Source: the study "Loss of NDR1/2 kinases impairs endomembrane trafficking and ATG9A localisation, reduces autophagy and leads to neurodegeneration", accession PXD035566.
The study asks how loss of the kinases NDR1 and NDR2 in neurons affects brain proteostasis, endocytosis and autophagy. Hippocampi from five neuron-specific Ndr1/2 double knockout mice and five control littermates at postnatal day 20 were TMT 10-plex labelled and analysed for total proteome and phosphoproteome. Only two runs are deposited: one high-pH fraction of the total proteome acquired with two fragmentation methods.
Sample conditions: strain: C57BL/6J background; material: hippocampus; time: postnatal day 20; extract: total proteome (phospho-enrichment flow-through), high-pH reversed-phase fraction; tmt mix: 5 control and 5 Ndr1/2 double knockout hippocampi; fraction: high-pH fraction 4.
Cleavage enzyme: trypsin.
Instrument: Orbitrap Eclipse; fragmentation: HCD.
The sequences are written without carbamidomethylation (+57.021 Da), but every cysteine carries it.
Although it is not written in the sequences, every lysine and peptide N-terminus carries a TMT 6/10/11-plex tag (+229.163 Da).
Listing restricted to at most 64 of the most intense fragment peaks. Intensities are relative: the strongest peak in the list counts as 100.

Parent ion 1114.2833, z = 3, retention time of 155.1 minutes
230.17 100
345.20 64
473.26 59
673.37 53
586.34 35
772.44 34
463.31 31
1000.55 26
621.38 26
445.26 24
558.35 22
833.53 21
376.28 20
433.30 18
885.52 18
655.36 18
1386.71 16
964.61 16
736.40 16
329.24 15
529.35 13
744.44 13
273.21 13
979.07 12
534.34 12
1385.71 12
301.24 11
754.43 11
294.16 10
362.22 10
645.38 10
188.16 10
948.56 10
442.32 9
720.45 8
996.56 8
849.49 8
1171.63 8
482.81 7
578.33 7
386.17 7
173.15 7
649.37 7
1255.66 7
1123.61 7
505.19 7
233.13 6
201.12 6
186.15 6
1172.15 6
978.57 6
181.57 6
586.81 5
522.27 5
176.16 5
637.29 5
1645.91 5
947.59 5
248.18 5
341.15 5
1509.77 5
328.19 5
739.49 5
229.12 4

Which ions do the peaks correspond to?
y1 +K	376.28
y2 +G	433.30
y3 +T	534.34
y4 +S	621.38
y5 +V	720.45
y6 +L	833.53
y7 +D	948.56
y17^2	978.57
b1 +D	345.20
b2 +Q	473.26
b3 +L	586.34
b4 +S	673.37
b5 +V	772.44
b6 +L	885.52
b7 +D	1000.55
b11	1385.71
b4-18	655.36
b5-18	754.43
a2	445.26
a3	558.35
a4	645.38
a5	744.44
LS internal	201.12
LD internal	229.12
VLD internal	328.19
DNGV internal	386.17
intact tag	230.17
y17^2 M+1	979.07
b11 M+1	1386.71

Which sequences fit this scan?
DQLSVLDNGVDIVVGTPGRLDDLVSTGK
How sure: secure, 99%
Competing matches: nothing close